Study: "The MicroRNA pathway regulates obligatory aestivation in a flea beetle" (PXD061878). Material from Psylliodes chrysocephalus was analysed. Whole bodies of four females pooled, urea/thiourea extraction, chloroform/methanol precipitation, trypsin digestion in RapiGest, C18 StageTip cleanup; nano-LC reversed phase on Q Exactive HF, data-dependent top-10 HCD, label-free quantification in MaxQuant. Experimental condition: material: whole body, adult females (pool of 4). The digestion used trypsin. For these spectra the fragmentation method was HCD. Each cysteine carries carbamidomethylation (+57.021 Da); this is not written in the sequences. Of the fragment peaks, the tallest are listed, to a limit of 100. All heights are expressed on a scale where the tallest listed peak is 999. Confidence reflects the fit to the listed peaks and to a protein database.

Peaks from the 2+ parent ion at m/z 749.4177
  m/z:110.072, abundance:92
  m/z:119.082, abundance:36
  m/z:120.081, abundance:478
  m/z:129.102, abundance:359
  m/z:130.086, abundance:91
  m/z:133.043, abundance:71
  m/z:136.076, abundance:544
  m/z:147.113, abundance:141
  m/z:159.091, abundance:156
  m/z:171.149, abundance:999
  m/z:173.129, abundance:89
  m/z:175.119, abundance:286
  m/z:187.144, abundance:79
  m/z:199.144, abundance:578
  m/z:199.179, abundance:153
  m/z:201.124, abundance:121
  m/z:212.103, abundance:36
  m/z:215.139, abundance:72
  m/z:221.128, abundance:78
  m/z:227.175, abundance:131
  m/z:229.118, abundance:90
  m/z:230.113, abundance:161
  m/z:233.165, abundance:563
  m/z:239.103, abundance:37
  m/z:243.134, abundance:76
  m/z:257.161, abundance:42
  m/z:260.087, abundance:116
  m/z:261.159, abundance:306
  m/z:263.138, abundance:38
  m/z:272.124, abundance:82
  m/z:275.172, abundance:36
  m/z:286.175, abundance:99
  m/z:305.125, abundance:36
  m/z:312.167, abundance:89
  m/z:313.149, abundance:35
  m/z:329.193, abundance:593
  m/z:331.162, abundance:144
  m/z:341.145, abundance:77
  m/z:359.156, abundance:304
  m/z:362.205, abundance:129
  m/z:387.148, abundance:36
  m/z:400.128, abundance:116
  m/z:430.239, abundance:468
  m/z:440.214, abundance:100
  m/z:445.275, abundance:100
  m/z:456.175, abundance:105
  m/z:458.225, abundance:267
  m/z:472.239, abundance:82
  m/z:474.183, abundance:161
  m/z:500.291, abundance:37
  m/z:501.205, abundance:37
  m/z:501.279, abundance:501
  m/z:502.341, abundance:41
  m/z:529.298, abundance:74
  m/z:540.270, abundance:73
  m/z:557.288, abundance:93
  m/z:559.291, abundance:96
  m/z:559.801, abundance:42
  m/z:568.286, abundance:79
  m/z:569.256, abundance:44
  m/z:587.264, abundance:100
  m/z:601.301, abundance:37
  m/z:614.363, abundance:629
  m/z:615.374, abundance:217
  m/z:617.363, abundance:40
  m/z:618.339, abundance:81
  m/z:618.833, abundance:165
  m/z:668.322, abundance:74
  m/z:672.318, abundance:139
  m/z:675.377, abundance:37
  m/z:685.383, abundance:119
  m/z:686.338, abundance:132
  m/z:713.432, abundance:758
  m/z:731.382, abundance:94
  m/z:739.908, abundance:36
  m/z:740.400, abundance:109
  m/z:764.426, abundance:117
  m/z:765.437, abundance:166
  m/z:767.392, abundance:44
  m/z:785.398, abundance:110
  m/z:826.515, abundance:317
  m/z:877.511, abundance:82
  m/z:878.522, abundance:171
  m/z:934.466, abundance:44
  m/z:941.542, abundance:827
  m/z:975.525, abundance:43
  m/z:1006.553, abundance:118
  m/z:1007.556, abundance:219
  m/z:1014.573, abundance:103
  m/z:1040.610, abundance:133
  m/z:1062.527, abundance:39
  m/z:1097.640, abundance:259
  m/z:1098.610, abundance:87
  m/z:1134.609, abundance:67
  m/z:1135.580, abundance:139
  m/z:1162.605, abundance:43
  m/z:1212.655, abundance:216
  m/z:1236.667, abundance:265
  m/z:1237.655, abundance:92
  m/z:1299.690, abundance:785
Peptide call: VVSDGVDIVIATPGR (99%)
PTMs: none
Formula: C65H112N18O22
Calculated mass: 1496.8199 Da
Precursor mass error: +0.7 ppm
Stretches of unproven order: P13-G14
Marked peaks: 171.149 a2, 175.119 y1, 199.144 b2, 201.124 internal DI-CO, 229.118 internal DI, 260.087 internal SDG, 272.124 internal DGV, 286.175 b3, 312.167 y3-NH3, 329.193 y3, 359.156 internal VSDG, 387.148 internal DGVD, 430.239 y4, 440.214 b5-H2O, 458.225 b5, 501.279 y5, 529.298 a6, 557.288 b6, 614.363 y6, 672.318 b7, 713.432 y7, 767.392 b8-H2O, 785.398 b8, 826.515 y8, 941.542 y9, 1040.610 y10, 1097.640 y11, 1212.655 y12, 1299.690 y13